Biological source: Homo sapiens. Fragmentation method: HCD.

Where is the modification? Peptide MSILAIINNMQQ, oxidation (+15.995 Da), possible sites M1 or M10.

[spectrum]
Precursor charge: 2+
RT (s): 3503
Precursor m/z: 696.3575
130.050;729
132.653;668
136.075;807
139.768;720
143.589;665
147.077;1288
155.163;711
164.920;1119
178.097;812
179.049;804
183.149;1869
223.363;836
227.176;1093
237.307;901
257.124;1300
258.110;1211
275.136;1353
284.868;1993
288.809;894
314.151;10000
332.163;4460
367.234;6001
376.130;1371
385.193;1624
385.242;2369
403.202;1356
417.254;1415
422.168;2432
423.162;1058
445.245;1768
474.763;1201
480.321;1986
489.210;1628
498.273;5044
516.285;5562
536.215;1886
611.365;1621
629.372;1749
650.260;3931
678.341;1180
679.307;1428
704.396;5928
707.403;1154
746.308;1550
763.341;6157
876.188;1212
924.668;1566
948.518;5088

Compatible with b3 at 332.163, b5 at 516.285 and y6 at 763.341: M10. Not compatible: M1. The peptide is MSILAIINNM(+15.99)QQ, with the modification on M10.

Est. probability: 99%
Annotation: [(130.050, "y1-NH3"), (147.077, "y1"), (227.176, "IL internal"), (257.124, "y2-H2O"), (258.110, "y2-NH3"), (275.136, "y2"), (314.151, "b3-H2O"), (332.163, "b3"), (376.130, "NNM(+15.99) internal"), (385.242, "SILA internal"), (417.254, "a4"), (422.168, "y3"), (445.245, "b4"), (489.210, "INNM(+15.99) internal"), (498.273, "b5-H2O"), (516.285, "b5"), (536.215, "y4"), (611.365, "b6-H2O"), (629.372, "b6"), (650.260, "y5"), (746.308, "y6-NH3"), (763.341, "y6")]